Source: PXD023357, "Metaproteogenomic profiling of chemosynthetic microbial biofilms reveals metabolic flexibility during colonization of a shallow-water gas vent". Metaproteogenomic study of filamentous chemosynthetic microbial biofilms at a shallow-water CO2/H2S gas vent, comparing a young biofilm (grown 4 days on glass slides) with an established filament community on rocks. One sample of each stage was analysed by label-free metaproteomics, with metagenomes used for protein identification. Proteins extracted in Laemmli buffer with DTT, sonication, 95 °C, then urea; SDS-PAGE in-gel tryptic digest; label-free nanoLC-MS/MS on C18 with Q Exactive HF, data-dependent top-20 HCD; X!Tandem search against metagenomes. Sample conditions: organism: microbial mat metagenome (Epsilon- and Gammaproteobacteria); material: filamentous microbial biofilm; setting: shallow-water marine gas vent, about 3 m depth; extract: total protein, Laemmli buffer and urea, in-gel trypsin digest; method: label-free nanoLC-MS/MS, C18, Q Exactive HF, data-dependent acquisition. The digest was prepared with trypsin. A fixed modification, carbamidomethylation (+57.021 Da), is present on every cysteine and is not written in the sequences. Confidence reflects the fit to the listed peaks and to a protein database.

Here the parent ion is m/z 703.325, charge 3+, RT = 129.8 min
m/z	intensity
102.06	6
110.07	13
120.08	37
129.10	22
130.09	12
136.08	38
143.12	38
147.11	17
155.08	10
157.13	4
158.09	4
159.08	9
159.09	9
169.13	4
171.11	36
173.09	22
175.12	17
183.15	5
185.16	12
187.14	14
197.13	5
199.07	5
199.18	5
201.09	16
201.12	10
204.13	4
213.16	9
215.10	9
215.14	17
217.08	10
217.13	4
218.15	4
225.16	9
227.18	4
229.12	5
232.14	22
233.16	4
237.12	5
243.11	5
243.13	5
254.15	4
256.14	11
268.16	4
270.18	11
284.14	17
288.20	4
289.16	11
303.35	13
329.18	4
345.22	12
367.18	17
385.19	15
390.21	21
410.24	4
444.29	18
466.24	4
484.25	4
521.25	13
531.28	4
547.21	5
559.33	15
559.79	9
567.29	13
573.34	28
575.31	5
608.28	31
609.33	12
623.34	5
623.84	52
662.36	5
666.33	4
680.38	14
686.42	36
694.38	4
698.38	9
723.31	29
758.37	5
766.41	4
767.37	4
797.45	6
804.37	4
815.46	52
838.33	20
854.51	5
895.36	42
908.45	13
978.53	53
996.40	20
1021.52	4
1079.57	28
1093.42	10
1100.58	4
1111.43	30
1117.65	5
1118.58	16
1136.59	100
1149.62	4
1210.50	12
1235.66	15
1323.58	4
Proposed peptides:
#1 AEPWTVTLVDTGDDSMTGGR, confident
Mods: none
Molecular formula: C88H138N24O34S
Intensity explained: 28%
Precursor neutral mass: 2106.953 Da
Identified fragments:
102.06  imm(E)
158.09  y1-NH3
159.09  imm(W)
173.09  a2
175.12  y1
201.09  b2
232.14  y2
289.16  y3
367.18  int PWT-H2O
385.19  int PWT
390.21  y4
484.25  int PWTV
521.25  y5
547.21  y11-H2O^2
608.28  y6
698.38  int PWTVTL
723.31  y7
767.37  b7-H2O
838.33  y8
895.36  y9
996.40  y10
1093.42  y11-H2O
1111.43  y11
1210.50  y12
1323.58  y13